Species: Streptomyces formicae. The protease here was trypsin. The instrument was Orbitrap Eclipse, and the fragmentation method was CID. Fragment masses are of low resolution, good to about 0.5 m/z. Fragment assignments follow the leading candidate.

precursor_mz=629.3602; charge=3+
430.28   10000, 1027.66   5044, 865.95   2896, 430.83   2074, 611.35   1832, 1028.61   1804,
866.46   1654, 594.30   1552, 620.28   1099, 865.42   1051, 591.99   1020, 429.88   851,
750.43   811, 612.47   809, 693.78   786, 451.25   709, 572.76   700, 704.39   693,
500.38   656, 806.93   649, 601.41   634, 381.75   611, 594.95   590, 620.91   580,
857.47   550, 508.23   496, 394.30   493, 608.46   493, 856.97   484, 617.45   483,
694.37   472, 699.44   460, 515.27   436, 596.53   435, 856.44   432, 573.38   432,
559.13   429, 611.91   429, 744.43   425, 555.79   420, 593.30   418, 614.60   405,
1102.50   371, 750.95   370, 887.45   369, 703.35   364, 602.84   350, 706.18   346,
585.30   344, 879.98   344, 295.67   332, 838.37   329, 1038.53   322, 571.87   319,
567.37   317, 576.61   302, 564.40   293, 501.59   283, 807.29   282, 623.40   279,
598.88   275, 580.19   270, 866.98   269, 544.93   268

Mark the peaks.
500.38	y(4)
857.47	y(7) +LDE
1027.66	y(9) +GL
430.28	b(5)^2+
750.43	b(11)^2+
611.35	y(5)-H2O
573.38	b(2)-NH3
620.28	b(9)-H2O^2+
1028.61	y(9) 13C

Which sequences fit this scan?
[+304.2071]-REPGDGLLDELIVR, probability 99%

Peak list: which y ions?
y4, y7 and y9.

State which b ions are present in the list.
b5 and b11.

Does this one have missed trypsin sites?
1, located after R1.